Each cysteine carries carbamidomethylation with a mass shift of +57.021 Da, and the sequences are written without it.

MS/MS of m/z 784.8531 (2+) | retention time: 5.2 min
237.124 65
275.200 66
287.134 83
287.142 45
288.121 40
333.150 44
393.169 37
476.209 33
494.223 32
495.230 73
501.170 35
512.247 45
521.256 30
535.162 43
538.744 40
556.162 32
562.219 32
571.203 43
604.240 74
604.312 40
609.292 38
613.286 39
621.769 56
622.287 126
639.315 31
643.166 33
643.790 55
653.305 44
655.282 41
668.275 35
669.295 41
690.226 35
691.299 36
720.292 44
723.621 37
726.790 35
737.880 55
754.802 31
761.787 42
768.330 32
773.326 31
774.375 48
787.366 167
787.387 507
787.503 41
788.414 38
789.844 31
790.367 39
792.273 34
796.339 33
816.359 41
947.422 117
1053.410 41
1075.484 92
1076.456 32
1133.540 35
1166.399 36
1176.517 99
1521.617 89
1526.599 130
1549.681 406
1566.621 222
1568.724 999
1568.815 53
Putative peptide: TYQTQCPSAEEVR [probable, 90%]
Mods: only the fixed ones
Calculated monoisotopic mass: 1567.6937 Da
Mass error: -1.3 ppm
Intensity explained: 22%
Bonds covered: 4 of 12
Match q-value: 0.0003
Organism: Mus musculus
Precursor neutral mass: 1567.692 Da
Identified fragments: a2+ at 237.124 | b3+ at 393.169 | b4-H2O+ at 476.209 | b4+ at 494.223 | b5+ at 622.287 | y11-H2O++ at 643.790 | y7+ at 787.387 | y8+ at 947.422 | y9+ at 1075.484 | y10+ at 1176.517

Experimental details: Material from Mus musculus was analysed. Recorded for this sample: method: nanoLC-MS/MS, timsTOF Pro. Proteolysis: trypsin.